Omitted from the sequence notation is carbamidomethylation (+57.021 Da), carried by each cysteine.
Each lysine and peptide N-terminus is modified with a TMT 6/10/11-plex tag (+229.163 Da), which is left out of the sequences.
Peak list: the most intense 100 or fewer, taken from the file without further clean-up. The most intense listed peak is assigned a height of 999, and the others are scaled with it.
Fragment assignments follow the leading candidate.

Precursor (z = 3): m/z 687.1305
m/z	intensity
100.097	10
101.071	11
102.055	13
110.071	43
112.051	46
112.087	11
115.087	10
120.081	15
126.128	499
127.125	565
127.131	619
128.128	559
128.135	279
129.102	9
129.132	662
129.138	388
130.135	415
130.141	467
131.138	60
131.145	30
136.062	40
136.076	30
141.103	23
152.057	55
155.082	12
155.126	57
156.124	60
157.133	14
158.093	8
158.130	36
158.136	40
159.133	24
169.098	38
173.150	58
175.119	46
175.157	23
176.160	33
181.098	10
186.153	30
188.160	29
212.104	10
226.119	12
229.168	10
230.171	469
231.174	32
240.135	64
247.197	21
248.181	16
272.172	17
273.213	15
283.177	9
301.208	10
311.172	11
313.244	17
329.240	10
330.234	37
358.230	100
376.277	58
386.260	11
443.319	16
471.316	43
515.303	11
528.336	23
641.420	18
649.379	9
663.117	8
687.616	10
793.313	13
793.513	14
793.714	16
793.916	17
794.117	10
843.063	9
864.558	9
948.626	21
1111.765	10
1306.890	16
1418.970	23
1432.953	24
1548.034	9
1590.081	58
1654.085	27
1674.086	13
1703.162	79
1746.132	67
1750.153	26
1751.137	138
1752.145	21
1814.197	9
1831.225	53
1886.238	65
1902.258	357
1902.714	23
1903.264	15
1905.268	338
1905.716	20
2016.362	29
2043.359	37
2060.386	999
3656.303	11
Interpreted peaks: 101.071 Imm-Q, 126.128 tag reporter, 127.125 tag reporter, 127.131 tag reporter, 128.128 tag reporter, 128.135 tag reporter, 129.132 tag reporter, 129.138 tag reporter, 130.135 tag reporter, 130.141 tag reporter, 131.138 tag reporter, 131.145 tag reporter, 230.171 intact tag, 231.174 intact tag 13C, 330.234 a1, 358.230 b1, 376.277 y1, 443.319 a2, 471.316 b2, 528.336 b3, 641.420 b4, 843.063 y9-NH3^2, 948.626 y4, 1111.765 b6, 1418.970 y6
Peptide: QIGIIKTNKK
Match confidence: fairly confident
Alternatives: none found
PTMs: only the fixed ones
Molecular formula: C83[13C]16H175N19[15N]4O22
Precursor error: -0.2 ppm
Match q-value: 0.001
Precursor neutral mass: 2058.370 Da
Order not fixed by the main ion series: I5-K6, T7-K9

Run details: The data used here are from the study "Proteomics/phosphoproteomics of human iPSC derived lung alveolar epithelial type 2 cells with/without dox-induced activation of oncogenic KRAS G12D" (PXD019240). The sample derives from Homo sapiens. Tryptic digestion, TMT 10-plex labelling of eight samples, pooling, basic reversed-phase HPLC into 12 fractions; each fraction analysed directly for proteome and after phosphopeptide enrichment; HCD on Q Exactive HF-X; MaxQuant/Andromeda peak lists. enzyme=trypsin. Measurements were performed with Q Exactive HF-X as the instrument. The peak lists were processed by MaxQuant, which moves fragments of known charge to their 1+ m/z.